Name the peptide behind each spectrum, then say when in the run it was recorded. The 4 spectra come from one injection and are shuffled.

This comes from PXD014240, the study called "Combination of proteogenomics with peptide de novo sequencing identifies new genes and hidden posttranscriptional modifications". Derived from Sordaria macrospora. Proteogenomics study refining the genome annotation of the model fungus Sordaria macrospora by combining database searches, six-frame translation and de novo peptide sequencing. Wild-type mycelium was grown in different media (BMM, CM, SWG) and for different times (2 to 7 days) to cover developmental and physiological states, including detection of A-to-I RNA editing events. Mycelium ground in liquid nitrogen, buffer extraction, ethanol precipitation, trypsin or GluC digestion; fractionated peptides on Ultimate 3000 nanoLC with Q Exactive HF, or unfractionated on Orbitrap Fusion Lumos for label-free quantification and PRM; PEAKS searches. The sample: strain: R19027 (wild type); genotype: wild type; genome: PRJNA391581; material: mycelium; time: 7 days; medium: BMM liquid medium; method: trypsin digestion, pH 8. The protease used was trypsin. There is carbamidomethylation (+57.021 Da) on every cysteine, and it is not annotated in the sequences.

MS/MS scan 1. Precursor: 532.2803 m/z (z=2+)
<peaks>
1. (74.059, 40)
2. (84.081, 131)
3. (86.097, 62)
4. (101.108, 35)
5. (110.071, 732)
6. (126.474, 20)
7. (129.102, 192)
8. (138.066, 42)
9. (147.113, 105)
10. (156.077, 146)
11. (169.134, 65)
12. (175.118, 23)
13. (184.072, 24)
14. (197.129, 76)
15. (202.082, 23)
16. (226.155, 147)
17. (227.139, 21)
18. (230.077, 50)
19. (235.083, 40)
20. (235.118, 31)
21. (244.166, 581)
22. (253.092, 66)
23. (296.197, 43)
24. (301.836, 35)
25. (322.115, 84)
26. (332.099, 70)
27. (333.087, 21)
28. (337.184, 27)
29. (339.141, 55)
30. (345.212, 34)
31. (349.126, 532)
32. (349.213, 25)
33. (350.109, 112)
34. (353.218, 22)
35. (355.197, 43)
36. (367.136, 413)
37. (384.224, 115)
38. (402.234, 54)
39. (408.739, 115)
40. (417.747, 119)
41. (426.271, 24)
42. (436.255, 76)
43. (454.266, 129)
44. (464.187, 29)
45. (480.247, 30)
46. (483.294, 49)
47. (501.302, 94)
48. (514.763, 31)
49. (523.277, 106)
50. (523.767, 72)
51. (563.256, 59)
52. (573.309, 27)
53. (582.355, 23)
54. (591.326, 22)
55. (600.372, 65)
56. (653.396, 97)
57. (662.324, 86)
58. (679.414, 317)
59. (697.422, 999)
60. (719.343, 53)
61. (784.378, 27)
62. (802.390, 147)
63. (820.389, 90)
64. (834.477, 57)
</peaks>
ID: NDHPVVGTPK (confidence 99%)
Fragment ions:
<peaks>
1. (74.059, 40) [immonium T]
2. (84.081, 131) [immonium K-17]
3. (86.097, 62) [n/a]
4. (101.108, 35) [immonium K]
5. (110.071, 732) [immonium H]
6. (126.474, 20) [n/a]
7. (129.102, 192) [y1-18]
8. (138.066, 42) [n/a]
9. (147.113, 105) [y1]
10. (156.077, 146) [n/a]
11. (169.134, 65) [internal-PV-28]
12. (175.118, 23) [n/a]
13. (184.072, 24) [n/a]
14. (197.129, 76) [internal-PV]
15. (202.082, 23) [a2]
16. (226.155, 147) [y2-18]
17. (227.139, 21) [y2-17]
18. (230.077, 50) [b2]
19. (235.083, 40) [n/a]
20. (235.118, 31) [internal-HP]
21. (244.166, 581) [y2]
22. (253.092, 66) [internal-DH]
23. (296.197, 43) [internal-PVV]
24. (301.836, 35) [n/a]
25. (322.115, 84) [n/a]
26. (332.099, 70) [n/a]
27. (333.087, 21) [n/a]
28. (337.184, 27) [n/a]
29. (339.141, 55) [a3]
30. (345.212, 34) [y3]
31. (349.126, 532) [b3-18]
32. (349.213, 25) [y7^2+]
33. (350.109, 112) [b3-17]
34. (353.218, 22) [internal-PVVG]
35. (355.197, 43) [internal-VGTP]
36. (367.136, 413) [b3]
37. (384.224, 115) [y4-18]
38. (402.234, 54) [y4]
39. (408.739, 115) [y8-18^2+]
40. (417.747, 119) [y8^2+]
41. (426.271, 24) [n/a]
42. (436.255, 76) [n/a]
43. (454.266, 129) [internal-PVVGT]
44. (464.187, 29) [b4]
45. (480.247, 30) [n/a]
46. (483.294, 49) [y5-18]
47. (501.302, 94) [y5]
48. (514.763, 31) [n/a]
49. (523.277, 106) [precursor-18^2+]
50. (523.767, 72) [precursor-17^2+]
51. (563.256, 59) [b5]
52. (573.309, 27) [n/a]
53. (582.355, 23) [y6-18]
54. (591.326, 22) [n/a]
55. (600.372, 65) [y6]
56. (653.396, 97) [n/a]
57. (662.324, 86) [b6]
58. (679.414, 317) [y7-18]
59. (697.422, 999) [y7]
60. (719.343, 53) [b7]
61. (784.378, 27) [n/a]
62. (802.390, 147) [b8-18]
63. (820.389, 90) [b8]
64. (834.477, 57) [y8]
</peaks>
tR = 5.4 min

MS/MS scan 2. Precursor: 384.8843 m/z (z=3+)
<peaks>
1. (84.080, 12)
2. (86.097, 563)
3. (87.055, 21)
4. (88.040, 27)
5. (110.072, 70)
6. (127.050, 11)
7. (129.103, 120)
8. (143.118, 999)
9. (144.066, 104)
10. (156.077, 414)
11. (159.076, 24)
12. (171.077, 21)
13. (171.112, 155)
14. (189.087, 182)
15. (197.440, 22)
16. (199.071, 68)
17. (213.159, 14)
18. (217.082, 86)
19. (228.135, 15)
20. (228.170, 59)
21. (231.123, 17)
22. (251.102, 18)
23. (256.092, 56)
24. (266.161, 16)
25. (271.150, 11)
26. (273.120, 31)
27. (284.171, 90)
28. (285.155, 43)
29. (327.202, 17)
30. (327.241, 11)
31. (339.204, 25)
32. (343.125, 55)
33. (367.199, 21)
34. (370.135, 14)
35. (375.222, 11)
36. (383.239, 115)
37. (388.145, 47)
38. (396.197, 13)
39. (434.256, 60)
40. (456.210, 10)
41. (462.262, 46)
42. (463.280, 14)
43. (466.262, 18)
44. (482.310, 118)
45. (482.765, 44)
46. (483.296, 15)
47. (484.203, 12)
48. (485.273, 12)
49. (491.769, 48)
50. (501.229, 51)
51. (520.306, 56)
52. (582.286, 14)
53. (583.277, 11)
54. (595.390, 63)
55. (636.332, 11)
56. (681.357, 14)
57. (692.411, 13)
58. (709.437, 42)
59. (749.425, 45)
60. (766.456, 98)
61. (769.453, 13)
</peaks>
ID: GLDTGNLVVKH (confidence 99%)
Fragment ions:
<peaks>
1. (84.080, 12) [immonium K-17]
2. (86.097, 563) [immonium L/I]
3. (87.055, 21) [immonium N]
4. (88.040, 27) [immonium D]
5. (110.072, 70) [immonium H]
6. (127.050, 11) [n/a]
7. (129.103, 120) [n/a]
8. (143.118, 999) [a2]
9. (144.066, 104) [n/a]
10. (156.077, 414) [y1]
11. (159.076, 24) [internal-TG]
12. (171.077, 21) [n/a]
13. (171.112, 155) [b2]
14. (189.087, 182) [internal-DT-28]
15. (197.440, 22) [n/a]
16. (199.071, 68) [internal-DT-18]
17. (213.159, 14) [internal-LV]
18. (217.082, 86) [internal-DT]
19. (228.135, 15) [internal-NL]
20. (228.170, 59) [internal-VK]
21. (231.123, 17) [n/a]
22. (251.102, 18) [n/a]
23. (256.092, 56) [n/a]
24. (266.161, 16) [y2-18]
25. (271.150, 11) [n/a]
26. (273.120, 31) [internal-TGN]
27. (284.171, 90) [y2]
28. (285.155, 43) [internal-GNL]
29. (327.202, 17) [internal-NLV]
30. (327.241, 11) [internal-VVK]
31. (339.204, 25) [n/a]
32. (343.125, 55) [n/a]
33. (367.199, 21) [n/a]
34. (370.135, 14) [n/a]
35. (375.222, 11) [y7-17^2+]
36. (383.239, 115) [y3]
37. (388.145, 47) [internal-DTGN]
38. (396.197, 13) [n/a]
39. (434.256, 60) [y8^2+]
40. (456.210, 10) [n/a]
41. (462.262, 46) [n/a]
42. (463.280, 14) [n/a]
43. (466.262, 18) [n/a]
44. (482.310, 118) [y4]
45. (482.765, 44) [y9-18^2+]
46. (483.296, 15) [n/a]
47. (484.203, 12) [n/a]
48. (485.273, 12) [n/a]
49. (491.769, 48) [y9^2+]
50. (501.229, 51) [n/a]
51. (520.306, 56) [n/a]
52. (582.286, 14) [n/a]
53. (583.277, 11) [n/a]
54. (595.390, 63) [y5]
55. (636.332, 11) [n/a]
56. (681.357, 14) [n/a]
57. (692.411, 13) [y6-17]
58. (709.437, 42) [y6]
59. (749.425, 45) [y7-17]
60. (766.456, 98) [y7]
61. (769.453, 13) [n/a]
</peaks>
tR = 26.4 min

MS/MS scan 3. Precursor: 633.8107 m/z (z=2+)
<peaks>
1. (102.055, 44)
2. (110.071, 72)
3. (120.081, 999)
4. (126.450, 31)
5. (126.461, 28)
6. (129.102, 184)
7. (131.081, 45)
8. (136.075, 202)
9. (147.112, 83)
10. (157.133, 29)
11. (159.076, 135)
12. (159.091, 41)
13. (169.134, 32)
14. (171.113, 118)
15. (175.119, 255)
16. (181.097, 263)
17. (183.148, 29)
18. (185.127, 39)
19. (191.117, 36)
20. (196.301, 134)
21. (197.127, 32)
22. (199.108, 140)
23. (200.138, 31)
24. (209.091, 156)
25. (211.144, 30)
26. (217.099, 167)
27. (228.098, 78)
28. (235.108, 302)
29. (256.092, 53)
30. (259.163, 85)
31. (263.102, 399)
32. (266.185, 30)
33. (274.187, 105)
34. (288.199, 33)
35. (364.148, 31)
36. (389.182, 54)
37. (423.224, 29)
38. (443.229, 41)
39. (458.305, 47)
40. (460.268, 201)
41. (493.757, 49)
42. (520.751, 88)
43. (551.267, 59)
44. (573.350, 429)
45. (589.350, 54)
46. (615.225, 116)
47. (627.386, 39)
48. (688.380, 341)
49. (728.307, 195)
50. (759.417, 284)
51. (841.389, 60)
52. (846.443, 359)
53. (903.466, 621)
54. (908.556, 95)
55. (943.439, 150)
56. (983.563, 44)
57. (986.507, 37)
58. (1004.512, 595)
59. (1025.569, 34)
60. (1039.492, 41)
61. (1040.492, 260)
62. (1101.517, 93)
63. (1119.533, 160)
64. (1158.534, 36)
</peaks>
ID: FDTGSADLWVR (confidence 99%)
Fragment ions:
<peaks>
1. (102.055, 44) [n/a]
2. (110.071, 72) [n/a]
3. (120.081, 999) [immonium F]
4. (126.450, 31) [n/a]
5. (126.461, 28) [n/a]
6. (129.102, 184) [n/a]
7. (131.081, 45) [internal-TG-28]
8. (136.075, 202) [n/a]
9. (147.112, 83) [n/a]
10. (157.133, 29) [n/a]
11. (159.076, 135) [internal-TG]
12. (159.091, 41) [immonium W]
13. (169.134, 32) [n/a]
14. (171.113, 118) [n/a]
15. (175.119, 255) [y1]
16. (181.097, 263) [n/a]
17. (183.148, 29) [n/a]
18. (185.127, 39) [n/a]
19. (191.117, 36) [n/a]
20. (196.301, 134) [n/a]
21. (197.127, 32) [n/a]
22. (199.108, 140) [n/a]
23. (200.138, 31) [n/a]
24. (209.091, 156) [n/a]
25. (211.144, 30) [n/a]
26. (217.099, 167) [n/a]
27. (228.098, 78) [n/a]
28. (235.108, 302) [a2]
29. (256.092, 53) [n/a]
30. (259.163, 85) [n/a]
31. (263.102, 399) [b2]
32. (266.185, 30) [n/a]
33. (274.187, 105) [y2]
34. (288.199, 33) [n/a]
35. (364.148, 31) [b3]
36. (389.182, 54) [n/a]
37. (423.224, 29) [n/a]
38. (443.229, 41) [y8-18^2+]
39. (458.305, 47) [n/a]
40. (460.268, 201) [y3]
41. (493.757, 49) [y9-18^2+]
42. (520.751, 88) [n/a]
43. (551.267, 59) [y10-18^2+]
44. (573.350, 429) [y4]
45. (589.350, 54) [n/a]
46. (615.225, 116) [n/a]
47. (627.386, 39) [n/a]
48. (688.380, 341) [y5]
49. (728.307, 195) [n/a]
50. (759.417, 284) [y6]
51. (841.389, 60) [n/a]
52. (846.443, 359) [y7]
53. (903.466, 621) [y8]
54. (908.556, 95) [n/a]
55. (943.439, 150) [n/a]
56. (983.563, 44) [n/a]
57. (986.507, 37) [y9-18]
58. (1004.512, 595) [y9]
59. (1025.569, 34) [n/a]
60. (1039.492, 41) [n/a]
61. (1040.492, 260) [n/a]
62. (1101.517, 93) [y10-18]
63. (1119.533, 160) [y10]
64. (1158.534, 36) [n/a]
</peaks>
tR = 57.5 min

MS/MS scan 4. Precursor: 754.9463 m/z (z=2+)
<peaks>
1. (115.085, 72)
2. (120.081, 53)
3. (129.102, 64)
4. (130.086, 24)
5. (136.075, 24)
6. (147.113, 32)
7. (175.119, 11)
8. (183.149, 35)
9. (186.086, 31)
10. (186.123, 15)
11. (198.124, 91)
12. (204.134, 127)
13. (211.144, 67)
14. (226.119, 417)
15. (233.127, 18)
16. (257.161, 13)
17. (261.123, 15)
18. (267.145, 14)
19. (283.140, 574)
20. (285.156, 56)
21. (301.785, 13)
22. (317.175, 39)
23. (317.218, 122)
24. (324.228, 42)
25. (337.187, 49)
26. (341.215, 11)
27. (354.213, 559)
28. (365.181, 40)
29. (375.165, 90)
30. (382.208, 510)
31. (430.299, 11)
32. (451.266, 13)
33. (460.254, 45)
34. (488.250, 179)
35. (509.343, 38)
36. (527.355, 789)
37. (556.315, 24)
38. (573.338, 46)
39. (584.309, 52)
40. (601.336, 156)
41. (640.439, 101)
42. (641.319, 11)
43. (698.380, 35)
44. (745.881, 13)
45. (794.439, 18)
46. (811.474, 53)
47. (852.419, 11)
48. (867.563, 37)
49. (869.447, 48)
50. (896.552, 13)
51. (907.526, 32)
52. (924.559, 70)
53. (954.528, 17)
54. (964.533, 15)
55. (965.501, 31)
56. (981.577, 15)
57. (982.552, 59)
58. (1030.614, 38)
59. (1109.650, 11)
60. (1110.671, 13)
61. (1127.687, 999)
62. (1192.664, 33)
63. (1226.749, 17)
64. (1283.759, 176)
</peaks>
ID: PQGVPYNLLPLLGK (confidence 99%)
Fragment ions:
<peaks>
1. (115.085, 72) [n/a]
2. (120.081, 53) [n/a]
3. (129.102, 64) [y1-18]
4. (130.086, 24) [y1-17]
5. (136.075, 24) [immonium Y]
6. (147.113, 32) [y1]
7. (175.119, 11) [n/a]
8. (183.149, 35) [internal-LP-28]
9. (186.086, 31) [internal-QG]
10. (186.123, 15) [y2-18]
11. (198.124, 91) [a2]
12. (204.134, 127) [y2]
13. (211.144, 67) [internal-LP]
14. (226.119, 417) [b2]
15. (233.127, 18) [internal-PY-28]
16. (257.161, 13) [n/a]
17. (261.123, 15) [internal-PY]
18. (267.145, 14) [n/a]
19. (283.140, 574) [b3]
20. (285.156, 56) [internal-QGV]
21. (301.785, 13) [n/a]
22. (317.175, 39) [n/a]
23. (317.218, 122) [y3]
24. (324.228, 42) [internal-LLP]
25. (337.187, 49) [n/a]
26. (341.215, 11) [internal-NLL]
27. (354.213, 559) [a4]
28. (365.181, 40) [b4-17]
29. (375.165, 90) [internal-PYN]
30. (382.208, 510) [b4]
31. (430.299, 11) [y4]
32. (451.266, 13) [n/a]
33. (460.254, 45) [n/a]
34. (488.250, 179) [internal-PYNL]
35. (509.343, 38) [n/a]
36. (527.355, 789) [y5]
37. (556.315, 24) [n/a]
38. (573.338, 46) [n/a]
39. (584.309, 52) [n/a]
40. (601.336, 156) [internal-PYNLL]
41. (640.439, 101) [y6]
42. (641.319, 11) [n/a]
43. (698.380, 35) [n/a]
44. (745.881, 13) [n/a]
45. (794.439, 18) [n/a]
46. (811.474, 53) [n/a]
47. (852.419, 11) [b8-17]
48. (867.563, 37) [y8]
49. (869.447, 48) [b8]
50. (896.552, 13) [n/a]
51. (907.526, 32) [n/a]
52. (924.559, 70) [n/a]
53. (954.528, 17) [n/a]
54. (964.533, 15) [n/a]
55. (965.501, 31) [b9-17]
56. (981.577, 15) [n/a]
57. (982.552, 59) [n/a]
58. (1030.614, 38) [n/a]
59. (1109.650, 11) [n/a]
60. (1110.671, 13) [n/a]
61. (1127.687, 999) [y10]
62. (1192.664, 33) [b11]
63. (1226.749, 17) [y11]
64. (1283.759, 176) [y12]
</peaks>
tR = 84.7 min